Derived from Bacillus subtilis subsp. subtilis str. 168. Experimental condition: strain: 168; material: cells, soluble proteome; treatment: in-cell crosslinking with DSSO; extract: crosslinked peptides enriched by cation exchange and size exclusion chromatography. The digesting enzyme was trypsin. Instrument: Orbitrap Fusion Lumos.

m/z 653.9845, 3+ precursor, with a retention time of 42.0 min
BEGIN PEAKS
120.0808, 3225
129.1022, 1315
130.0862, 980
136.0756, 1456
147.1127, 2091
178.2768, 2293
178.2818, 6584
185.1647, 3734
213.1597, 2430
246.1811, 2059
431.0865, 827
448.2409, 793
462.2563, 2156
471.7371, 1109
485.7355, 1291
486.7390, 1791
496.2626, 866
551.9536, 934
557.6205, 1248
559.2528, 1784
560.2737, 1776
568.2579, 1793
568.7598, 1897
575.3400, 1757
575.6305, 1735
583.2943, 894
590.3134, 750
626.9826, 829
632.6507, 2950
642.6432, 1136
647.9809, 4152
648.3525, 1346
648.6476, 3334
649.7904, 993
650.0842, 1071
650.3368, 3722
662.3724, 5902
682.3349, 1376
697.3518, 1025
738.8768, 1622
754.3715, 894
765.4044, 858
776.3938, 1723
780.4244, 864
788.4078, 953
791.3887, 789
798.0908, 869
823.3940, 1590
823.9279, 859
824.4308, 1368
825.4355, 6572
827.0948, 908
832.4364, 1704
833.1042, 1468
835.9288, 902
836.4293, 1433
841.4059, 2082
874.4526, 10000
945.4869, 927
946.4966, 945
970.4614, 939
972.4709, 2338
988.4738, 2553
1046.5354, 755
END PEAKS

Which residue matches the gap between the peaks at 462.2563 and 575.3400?
The residue matching the gap of 113.0837 is leucine or isoleucine (L/I), residue mass 113.0841.

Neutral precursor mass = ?
1958.932 Da, where the mass equals 3 times (m/z − 1.00728).

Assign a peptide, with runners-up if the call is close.
KPNDELGSFM(ox)YSLSEVK - very strong

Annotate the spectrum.
120.0808: imm F | 129.1022: y1-H2O+ | 130.0862: y1-NH3+ | 136.0756: imm Y | 147.1127: y1+ | 246.1811: y2+ | 462.2563: y4+ | 485.7355: b9-H2O++ | 486.7390: y8++ | 559.2528: b10-H2O++ | 560.2737: y9++ | 568.2579: b10++ | 568.7598: b10++ isotope | 575.3400: y5+ | 632.6507: parent-CH4SO+++ | 647.9809: parent-H2O+++ | 649.7904: b11++ | 662.3724: y6+ | 697.3518: b6+ | 754.3715: b7+ | 823.3940: b8-H2O+ | 825.4355: y7+ | 841.4059: b8+ | 970.4614: b9-H2O+ | 972.4709: y8+ | 988.4738: b9+

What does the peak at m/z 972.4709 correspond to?
That peak, m/z 972.4709, is y8+: the last 8 residues (MYSLSEVK), charge 1+.

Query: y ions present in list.
y1, y2, y4, y5, y6, y7, y8 and y9.

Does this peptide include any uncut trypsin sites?
Zero missed sites.